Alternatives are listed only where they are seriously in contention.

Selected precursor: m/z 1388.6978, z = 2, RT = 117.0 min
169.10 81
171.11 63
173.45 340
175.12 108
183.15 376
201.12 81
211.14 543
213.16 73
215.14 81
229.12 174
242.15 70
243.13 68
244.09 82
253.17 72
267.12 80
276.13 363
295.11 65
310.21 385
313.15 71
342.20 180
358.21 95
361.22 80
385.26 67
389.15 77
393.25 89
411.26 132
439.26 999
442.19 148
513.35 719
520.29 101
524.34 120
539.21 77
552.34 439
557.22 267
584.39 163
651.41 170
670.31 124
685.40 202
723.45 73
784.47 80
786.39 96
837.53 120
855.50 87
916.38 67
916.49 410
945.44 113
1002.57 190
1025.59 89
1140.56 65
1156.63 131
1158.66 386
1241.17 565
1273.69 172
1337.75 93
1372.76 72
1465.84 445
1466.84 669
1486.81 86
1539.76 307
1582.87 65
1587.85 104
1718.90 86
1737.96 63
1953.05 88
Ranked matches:
* AGFIPTNEDLMTNVDGVFAVGDIRPK | 99%
Modifications: none; Calculated monoisotopic mass: 2775.3902 Da; Error: -3.3 ppm; Backbone bonds with an ion: 13 of 25; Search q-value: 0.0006; Taxon: Fusobacterium nucleatum; Observed mass: 2775.381 Da
Peaks accounted for:
513.35	y4+
916.49	y17++
1158.66	y11+
276.13	b3+
557.22	int. PTNED
685.40	y6+
1002.57	y9+
1273.69	y12+
442.19	int. PTNE
670.31	int. PTNEDL
945.44	b9+
1587.85	y15+
855.50	y8+
1718.90	y16+
1486.81	y14+
784.47	y7+
1372.76	y13+
313.15	int. PTN

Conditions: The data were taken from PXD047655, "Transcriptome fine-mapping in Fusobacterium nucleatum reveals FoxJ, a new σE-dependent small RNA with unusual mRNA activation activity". Organism of origin: Fusobacterium nucleatum subsp. nucleatum ATCC 23726. Gel band excision with in-gel trypsin digestion, or reduction/alkylation, acetone precipitation, Lys-C/trypsin digestion of total protein; nanoLC-MS/MS on Orbitrap Fusion ETD with EASY-nLC 1000; MaxQuant label-free quantification. Sample details: strain: ATCC 23726; material: cells; genome: NZ_CP028109.1. The peptides come from proteins digested with trypsin. Recorded with HCD fragmentation (instrument: Orbitrap Fusion).